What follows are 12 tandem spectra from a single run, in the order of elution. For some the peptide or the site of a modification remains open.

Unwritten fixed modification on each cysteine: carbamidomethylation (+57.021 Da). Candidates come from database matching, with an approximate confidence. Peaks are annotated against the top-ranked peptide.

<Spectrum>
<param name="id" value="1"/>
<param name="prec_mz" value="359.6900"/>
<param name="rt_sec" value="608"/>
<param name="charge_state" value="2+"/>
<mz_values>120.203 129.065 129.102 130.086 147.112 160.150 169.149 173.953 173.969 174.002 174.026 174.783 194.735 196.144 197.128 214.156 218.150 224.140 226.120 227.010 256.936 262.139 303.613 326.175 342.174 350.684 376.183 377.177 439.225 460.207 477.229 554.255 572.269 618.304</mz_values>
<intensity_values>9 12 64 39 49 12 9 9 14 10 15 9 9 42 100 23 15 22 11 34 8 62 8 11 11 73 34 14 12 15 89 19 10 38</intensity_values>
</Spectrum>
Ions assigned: nothing assigned
First choice: not identified

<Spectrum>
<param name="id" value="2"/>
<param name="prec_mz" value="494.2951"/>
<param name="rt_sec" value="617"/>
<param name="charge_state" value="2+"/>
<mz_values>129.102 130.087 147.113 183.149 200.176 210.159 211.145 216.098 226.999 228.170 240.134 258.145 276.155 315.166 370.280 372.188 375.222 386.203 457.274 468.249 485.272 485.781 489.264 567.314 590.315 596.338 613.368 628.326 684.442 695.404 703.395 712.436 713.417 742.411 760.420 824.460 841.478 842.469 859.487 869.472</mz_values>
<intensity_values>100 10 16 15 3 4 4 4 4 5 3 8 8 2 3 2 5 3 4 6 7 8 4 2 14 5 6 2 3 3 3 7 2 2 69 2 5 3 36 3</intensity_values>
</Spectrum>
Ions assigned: [(147.11, "y(1) +K"), (276.16, "y(2) +E"), (703.40, "y(6)"), (760.42, "y(7) +G"), (859.49, "y(8) +V"), (228.17, "b(2) +KV"), (712.44, "b(7)"), (841.48, "b(8) +E"), (129.10, "y(1)-H2O"), (130.09, "y(1)-NH3"), (258.15, "y(2)-H2O"), (742.41, "y(7)-H2O"), (842.47, "y(8)-NH3"), (210.16, "b(2)-H2O"), (211.15, "b(2)-NH3"), (567.31, "b(6)-NH3"), (695.40, "b(7)-NH3"), (200.18, "a(2)"), (684.44, "a(7)"), (485.78, "precursor-NH3 2+")]
First choice: KVGDALKEK
Match probability: 0.99

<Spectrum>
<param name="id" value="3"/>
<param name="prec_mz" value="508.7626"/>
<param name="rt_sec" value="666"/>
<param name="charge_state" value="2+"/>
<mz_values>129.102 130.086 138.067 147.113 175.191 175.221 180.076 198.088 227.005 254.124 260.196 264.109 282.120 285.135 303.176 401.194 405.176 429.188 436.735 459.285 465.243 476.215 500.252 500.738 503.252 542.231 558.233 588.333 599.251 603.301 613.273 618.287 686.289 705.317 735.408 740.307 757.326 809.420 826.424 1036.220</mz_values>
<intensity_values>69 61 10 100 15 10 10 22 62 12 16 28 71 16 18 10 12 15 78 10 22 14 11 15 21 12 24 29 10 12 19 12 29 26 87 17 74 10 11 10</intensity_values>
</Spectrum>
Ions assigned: [(147.11, "y(1) +K"), (260.20, "y(2) +I"), (588.33, "y(5) +EQA"), (735.41, "y(6) +F"), (436.74, "y(7) 2+ +H"), (465.24, "y(8) 2+ +G"), (282.12, "b(3) +SGH"), (429.19, "b(4) +F"), (558.23, "b(5) +E"), (686.29, "b(6) +Q"), (757.33, "b(7) +A"), (129.10, "y(1)-H2O"), (130.09, "y(1)-NH3"), (264.11, "b(3)-H2O"), (740.31, "b(7)-NH3"), (254.12, "a(3)"), (401.19, "a(4)"), (500.25, "precursor-NH3 2+"), (285.14, "internal-HF"), (405.18, "internal-FEQ"), (476.22, "internal-FEQA")]
First choice: SGHFEQAIK
Match probability: 0.99

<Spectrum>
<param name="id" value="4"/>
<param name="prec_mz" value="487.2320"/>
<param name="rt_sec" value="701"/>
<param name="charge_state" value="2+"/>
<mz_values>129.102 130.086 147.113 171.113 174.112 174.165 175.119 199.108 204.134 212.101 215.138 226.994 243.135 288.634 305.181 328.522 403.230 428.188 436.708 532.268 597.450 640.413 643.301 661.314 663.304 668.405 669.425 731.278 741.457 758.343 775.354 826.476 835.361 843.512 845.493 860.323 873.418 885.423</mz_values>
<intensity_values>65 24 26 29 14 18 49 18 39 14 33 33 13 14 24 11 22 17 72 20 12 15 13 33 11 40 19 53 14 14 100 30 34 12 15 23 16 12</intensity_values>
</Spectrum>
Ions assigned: [(175.12, "y(1) +R"), (403.23, "y(3) +ID"), (532.27, "y(4) +E"), (661.31, "y(5) +E"), (775.35, "y(6) +N"), (436.71, "y(7) 2+ +P"), (199.11, "b(2) +TP"), (643.30, "y(5)-H2O"), (758.34, "y(6)-NH3"), (428.19, "y(7)-NH3 2+"), (171.11, "a(2)")]
First choice: TPNEEIDR
Match probability: 0.95

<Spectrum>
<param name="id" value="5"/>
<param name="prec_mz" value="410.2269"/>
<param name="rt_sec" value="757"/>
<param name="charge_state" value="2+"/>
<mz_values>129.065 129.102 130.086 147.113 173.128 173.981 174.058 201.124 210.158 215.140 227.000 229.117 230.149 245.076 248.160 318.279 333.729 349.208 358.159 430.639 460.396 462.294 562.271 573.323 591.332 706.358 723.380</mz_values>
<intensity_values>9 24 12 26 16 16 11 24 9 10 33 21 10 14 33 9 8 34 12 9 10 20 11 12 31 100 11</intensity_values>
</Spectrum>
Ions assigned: nothing assigned
First choice: none found

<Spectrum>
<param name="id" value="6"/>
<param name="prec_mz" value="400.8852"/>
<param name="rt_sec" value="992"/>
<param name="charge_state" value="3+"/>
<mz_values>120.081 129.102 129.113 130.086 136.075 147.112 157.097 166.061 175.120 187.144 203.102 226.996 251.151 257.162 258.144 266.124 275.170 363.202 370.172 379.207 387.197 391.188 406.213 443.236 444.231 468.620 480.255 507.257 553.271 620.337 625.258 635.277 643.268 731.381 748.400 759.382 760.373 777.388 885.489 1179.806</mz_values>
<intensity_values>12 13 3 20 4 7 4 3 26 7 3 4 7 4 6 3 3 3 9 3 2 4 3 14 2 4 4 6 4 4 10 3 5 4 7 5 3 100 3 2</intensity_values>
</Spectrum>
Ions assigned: [(147.11, "y(1) +K"), (275.17, "y(2) +Q"), (406.21, "y(3) +M"), (507.26, "y(4) +T"), (620.34, "y(5) +L"), (748.40, "y(6) +Q"), (443.24, "y(7) 2+ +H"), (203.10, "b(2) +TT"), (129.10, "y(1)-H2O"), (130.09, "y(1)-NH3"), (257.16, "y(2)-H2O"), (258.14, "y(2)-NH3"), (379.21, "internal-IHQ"), (480.26, "internal-TIHQ")]
First choice: TTIHQLTMQK
Match probability: 0.99

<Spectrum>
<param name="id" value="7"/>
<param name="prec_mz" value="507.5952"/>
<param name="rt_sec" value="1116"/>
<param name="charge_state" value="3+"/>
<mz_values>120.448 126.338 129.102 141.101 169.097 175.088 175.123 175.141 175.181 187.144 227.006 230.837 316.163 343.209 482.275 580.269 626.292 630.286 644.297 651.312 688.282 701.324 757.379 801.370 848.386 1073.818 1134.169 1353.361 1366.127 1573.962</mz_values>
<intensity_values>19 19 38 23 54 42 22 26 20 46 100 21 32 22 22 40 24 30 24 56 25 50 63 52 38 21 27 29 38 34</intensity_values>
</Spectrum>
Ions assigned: [(580.27, "y(6)"), (651.31, "y(7) +A"), (644.30, "b(7)"), (757.38, "b(8) +L"), (129.10, "y(1)-H2O"), (626.29, "b(7)-H2O")]
First choice: KQGAGDSLIAGSAMSK
Match probability: 0.90

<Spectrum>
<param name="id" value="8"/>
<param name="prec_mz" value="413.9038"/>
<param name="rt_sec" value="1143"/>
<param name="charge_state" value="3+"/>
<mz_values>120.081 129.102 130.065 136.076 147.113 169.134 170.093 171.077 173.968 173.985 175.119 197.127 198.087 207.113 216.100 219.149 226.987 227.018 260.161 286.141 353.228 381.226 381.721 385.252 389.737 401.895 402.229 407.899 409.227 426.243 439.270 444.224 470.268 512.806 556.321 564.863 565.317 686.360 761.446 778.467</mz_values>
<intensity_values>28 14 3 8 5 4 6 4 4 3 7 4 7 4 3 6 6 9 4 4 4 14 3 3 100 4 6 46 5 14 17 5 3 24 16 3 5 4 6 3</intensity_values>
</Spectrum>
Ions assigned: [(175.12, "y(1) +R"), (426.24, "y(4) +PGP"), (778.47, "y(7) +PVR"), (389.74, "y(7) 2+"), (439.27, "y(8) 2+ +V"), (512.81, "y(9) 2+ +F"), (556.32, "y(10) 2+ +S"), (216.10, "b(2) +QS"), (565.32, "y(5)-NH3"), (761.45, "y(7)-NH3"), (381.23, "y(7)-NH3 2+"), (198.09, "b(2)-H2O"), (444.22, "b(4)-H2O"), (407.90, "precursor-H2O 3+"), (169.13, "internal-VP-CO"), (197.13, "internal-VP"), (353.23, "internal-PVR"), (120.08, "F immonium")]
First choice: QSFVPVRPGPR
Match probability: 0.99

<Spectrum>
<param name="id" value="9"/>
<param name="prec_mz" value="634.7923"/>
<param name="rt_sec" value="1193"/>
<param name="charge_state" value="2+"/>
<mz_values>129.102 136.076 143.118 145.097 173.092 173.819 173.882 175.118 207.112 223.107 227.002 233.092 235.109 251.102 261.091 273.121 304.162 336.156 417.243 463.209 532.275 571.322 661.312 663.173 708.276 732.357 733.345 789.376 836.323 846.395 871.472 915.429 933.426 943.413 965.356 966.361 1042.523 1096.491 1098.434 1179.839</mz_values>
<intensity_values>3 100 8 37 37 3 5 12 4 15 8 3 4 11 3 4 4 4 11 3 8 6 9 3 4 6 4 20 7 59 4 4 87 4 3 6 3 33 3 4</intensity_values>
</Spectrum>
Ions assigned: [(175.12, "y(1) +R"), (304.16, "y(2) +E"), (417.24, "y(3) +L"), (532.28, "y(4) +D"), (661.31, "y(5) +E"), (732.36, "y(6) +A"), (789.38, "y(7) +G"), (846.40, "y(8) +G"), (933.43, "y(9) +S"), (1096.49, "y(10) +Y"), (173.09, "b(2) +TA"), (336.16, "b(3) +Y"), (915.43, "y(9)-H2O"), (145.10, "a(2)"), (207.11, "internal-AY-CO"), (223.11, "internal-YS-CO"), (233.09, "internal-YS-H2O"), (235.11, "internal-AY"), (251.10, "internal-YS"), (273.12, "internal-SGGA"), (136.08, "Y immonium")]
First choice: TAYSGGAEDLER
Match probability: 0.99

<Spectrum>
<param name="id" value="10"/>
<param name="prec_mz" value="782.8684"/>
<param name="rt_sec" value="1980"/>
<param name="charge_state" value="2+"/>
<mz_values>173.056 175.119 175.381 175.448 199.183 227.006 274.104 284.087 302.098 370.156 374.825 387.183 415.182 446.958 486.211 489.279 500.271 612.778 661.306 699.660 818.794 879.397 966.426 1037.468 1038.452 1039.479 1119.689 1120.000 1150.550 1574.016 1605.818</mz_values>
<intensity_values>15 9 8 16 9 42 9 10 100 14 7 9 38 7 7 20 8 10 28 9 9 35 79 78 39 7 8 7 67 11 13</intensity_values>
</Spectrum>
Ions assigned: [(175.12, "y(1) +R"), (489.28, "y(4) +NTV"), (879.40, "y(8)"), (966.43, "y(9) +S"), (1037.47, "y(10) +A"), (1150.55, "y(11) +L"), (173.06, "b(2) +DG"), (302.10, "b(3) +E"), (415.18, "b(4) +I"), (284.09, "b(3)-H2O"), (274.10, "a(3)")]
First choice: DGEILASGSMDNTVR
Match probability: 0.99

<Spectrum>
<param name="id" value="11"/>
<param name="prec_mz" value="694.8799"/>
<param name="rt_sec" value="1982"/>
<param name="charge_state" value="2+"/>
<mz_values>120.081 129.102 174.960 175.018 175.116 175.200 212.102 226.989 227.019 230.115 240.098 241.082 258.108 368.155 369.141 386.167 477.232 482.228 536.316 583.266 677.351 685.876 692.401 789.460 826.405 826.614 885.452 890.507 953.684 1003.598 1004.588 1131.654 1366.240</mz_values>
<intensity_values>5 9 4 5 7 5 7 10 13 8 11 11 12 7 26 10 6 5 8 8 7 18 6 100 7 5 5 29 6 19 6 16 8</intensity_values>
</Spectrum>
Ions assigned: [(175.12, "y(1) +R"), (536.32, "y(4) +VYV"), (692.40, "y(6) +GV"), (789.46, "y(7) +P"), (890.51, "y(8) +T"), (1003.60, "y(9) +L"), (1131.65, "y(10) +Q"), (258.11, "b(2) +QE"), (386.17, "b(3) +Q"), (240.10, "b(2)-H2O"), (241.08, "b(2)-NH3"), (368.16, "b(3)-H2O"), (369.14, "b(3)-NH3"), (482.23, "b(4)-NH3"), (583.27, "b(5)-NH3"), (230.12, "a(2)"), (685.88, "precursor-H2O 2+")]
First choice: QEQLTPGVVYVR
Match probability: 0.99

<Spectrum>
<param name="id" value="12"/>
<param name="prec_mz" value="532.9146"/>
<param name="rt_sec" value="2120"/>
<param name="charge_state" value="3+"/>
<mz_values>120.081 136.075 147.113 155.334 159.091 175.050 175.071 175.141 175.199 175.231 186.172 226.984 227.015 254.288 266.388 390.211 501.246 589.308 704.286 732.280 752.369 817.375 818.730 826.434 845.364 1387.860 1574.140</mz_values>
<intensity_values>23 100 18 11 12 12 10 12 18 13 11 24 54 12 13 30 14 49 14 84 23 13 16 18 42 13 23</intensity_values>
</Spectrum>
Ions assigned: [(147.11, "y(1) +K"), (390.21, "y(3) +WG"), (589.31, "y(5) +AQ"), (752.37, "y(6) +Y"), (732.28, "b(6)"), (845.36, "b(7) +L"), (501.25, "y(4)-NH3"), (175.07, "a(2)"), (704.29, "a(6)"), (136.08, "Y immonium"), (159.09, "W immonium")]
First choice: DSERDELYAQWGK
Match probability: 0.90

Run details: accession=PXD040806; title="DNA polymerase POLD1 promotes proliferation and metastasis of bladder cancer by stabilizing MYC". Organism: Homo sapiens. The study examines how POLD1 promotes bladder cancer by stabilizing MYC. Immunoprecipitation-mass spectrometry of Flag-POLD1 against Flag-Vector in 293T cells was used to find POLD1-interacting E3 ubiquitin ligases, identifying FBXW7. Sample conditions: strain: HEK 293T; material: cells; extract: anti-Flag immunoprecipitate. The digestion used trypsin. Instrument = Orbitrap Exploris 480; fragmentation = HCD.